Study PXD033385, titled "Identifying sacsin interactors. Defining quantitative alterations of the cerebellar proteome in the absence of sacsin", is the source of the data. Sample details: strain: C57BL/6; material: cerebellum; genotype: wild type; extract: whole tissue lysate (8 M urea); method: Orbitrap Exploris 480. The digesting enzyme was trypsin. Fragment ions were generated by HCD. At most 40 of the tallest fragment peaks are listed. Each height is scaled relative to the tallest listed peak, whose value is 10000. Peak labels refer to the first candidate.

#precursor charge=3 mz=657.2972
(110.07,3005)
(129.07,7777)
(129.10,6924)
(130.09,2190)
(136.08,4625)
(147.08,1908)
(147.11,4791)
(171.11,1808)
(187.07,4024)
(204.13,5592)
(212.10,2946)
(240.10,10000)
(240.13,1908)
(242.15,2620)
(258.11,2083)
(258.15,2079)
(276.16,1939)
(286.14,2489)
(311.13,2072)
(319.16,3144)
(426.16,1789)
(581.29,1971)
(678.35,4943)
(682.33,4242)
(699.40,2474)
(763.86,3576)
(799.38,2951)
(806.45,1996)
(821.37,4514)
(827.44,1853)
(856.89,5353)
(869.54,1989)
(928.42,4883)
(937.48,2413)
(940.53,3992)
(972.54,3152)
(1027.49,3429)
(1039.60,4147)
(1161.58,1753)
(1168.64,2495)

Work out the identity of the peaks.
110.07 (immonium H); 129.10 (y1-H2O); 130.09 (y1-NH3); 136.08 (immonium Y); 147.11 (y1); 187.07 (internal AD); 204.13 (y2); 240.10 (b2-H2O); 258.11 (b2); 311.13 (b3-H2O); 319.16 (y3); 426.16 (b4-H2O); 581.29 (y5); 678.35 (y6); 682.33 (y12^2); 763.86 (y13^2); 806.45 (y7); 821.37 (y14^2); 856.89 (y15^2); 937.48 (y8); 1161.58 (y10)

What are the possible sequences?
EQADYCVSHMKPYVDGK
Conf.: 99%

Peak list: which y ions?
y1, y2, y3, y5, y6, y7, y8, y10, y12, y13, y14 and y15.

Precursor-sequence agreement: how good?
-0.6 ppm, based on a calculated m/z of 657.2976.

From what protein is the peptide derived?
Spectrin alpha chain, non-erythrocytic 1 (SPTAN1, Q13813, Homo sapiens), residues 2436 to 2452 (shared; other genes: 1).

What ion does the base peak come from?
The peak at m/z 240.10 is b2-H2O: the first 2 residues (EQ), charge 1+ after loss of water.